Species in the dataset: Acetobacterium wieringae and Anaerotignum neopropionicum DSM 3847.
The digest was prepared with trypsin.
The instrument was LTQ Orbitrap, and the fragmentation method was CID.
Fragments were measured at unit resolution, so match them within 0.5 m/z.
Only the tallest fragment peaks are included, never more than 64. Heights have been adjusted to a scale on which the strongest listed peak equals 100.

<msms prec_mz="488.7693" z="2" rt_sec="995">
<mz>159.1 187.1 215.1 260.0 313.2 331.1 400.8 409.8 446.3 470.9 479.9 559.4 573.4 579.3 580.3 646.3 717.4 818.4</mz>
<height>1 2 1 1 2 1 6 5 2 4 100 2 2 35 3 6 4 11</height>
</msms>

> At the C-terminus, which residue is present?
K = lysine.

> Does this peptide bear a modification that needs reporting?
Nope.

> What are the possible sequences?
{"SATASIEVAK": "99%"}

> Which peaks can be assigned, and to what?
y5+ (559.4), y6+ (646.3), y7+ (717.4), y8+ (818.4), y8++ (409.8), b2+ (159.1), b4+ (331.1), y8-H2O++ (400.8), b4-H2O+ (313.2), prec-H2O++ (479.9)

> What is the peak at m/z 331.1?
The peak at m/z 331.1 belongs to b4+, i.e. the first 4 residues (SATA), charge 1+.

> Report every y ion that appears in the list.
y5, y6, y7 and y8.